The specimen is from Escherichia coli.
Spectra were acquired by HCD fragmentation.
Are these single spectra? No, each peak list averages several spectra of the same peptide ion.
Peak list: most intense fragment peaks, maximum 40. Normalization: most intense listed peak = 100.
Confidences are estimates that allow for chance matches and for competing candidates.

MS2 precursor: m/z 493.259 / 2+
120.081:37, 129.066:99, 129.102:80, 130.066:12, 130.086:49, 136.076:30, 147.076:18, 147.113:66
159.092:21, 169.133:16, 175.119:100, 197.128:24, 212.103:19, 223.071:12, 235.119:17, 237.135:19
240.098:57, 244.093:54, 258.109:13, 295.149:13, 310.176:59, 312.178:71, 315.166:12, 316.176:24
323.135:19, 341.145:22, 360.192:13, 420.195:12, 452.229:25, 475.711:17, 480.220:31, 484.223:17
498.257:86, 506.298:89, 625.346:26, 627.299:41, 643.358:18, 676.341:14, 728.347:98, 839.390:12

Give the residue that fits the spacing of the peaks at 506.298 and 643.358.
The difference is 137.060, which corresponds to histidine (H), residue mass 137.059.

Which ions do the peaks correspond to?
b2 (129.066); y1-H2O (129.102); y1-NH3 (130.086); Imm-Y (136.076); y1 (147.113); b3 (244.093); y2 (310.176); PVY internal (360.192); a5 (452.229); b5 (480.220); y4 (506.298); y5 (643.358); b7 (676.341)

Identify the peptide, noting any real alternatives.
{"AGDVHPVYK": 0.99}

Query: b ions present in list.
b2, b3, b5 and b7.

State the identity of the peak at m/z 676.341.
The signal at m/z 676.341 corresponds to b7, namely the first 7 residues (AGDVHPV), charge 1+.